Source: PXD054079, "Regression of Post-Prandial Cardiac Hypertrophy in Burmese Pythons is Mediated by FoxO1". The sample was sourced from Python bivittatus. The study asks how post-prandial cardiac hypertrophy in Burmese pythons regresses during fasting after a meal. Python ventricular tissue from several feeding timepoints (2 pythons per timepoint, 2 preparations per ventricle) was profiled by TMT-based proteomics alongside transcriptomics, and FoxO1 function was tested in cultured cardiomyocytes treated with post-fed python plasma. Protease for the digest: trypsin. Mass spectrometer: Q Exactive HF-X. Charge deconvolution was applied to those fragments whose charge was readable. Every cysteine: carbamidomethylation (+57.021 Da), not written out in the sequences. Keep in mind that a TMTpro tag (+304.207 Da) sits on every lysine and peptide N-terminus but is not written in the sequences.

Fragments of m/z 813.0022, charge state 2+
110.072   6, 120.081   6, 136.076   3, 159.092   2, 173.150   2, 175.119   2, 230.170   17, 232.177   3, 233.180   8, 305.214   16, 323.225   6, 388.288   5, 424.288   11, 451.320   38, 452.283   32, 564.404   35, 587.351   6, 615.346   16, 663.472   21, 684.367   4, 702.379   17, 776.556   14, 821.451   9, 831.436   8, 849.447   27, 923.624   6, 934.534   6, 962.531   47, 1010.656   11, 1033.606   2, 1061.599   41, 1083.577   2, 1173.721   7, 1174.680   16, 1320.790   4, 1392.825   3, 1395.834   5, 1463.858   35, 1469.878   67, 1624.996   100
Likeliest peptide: FYSFLVLK
Confidence: very high, 99%
Theoretical neutral mass: 1623.9885 Da
Mass error: +0.8 ppm
Intensity explained: 75%
Backbone bonds with an ion: 7 of 7
Source protein: Double-strand-break repair protein rad21 homolog (RAD21, A0A9F2QVZ6)
Protein's organism: Python bivittatus
Order not fixed by the main ion series: none
Fragment matches:
Imm-F 120.081
Imm-Y 136.076
intact tag 305.214
a1 424.288
y1 451.320
b1 452.283
y2 564.404
a2 587.351
b2 615.346
y3 663.472
b3-H2O 684.367
b3 702.379
y4 776.556
a4 821.451
b4-H2O 831.436
b4 849.447
y5 923.624
a5 934.534
b5 962.531
y6 1010.656
a6 1033.606
b6 1061.599
y7 1173.721
b7 1174.680
precursor 1624.996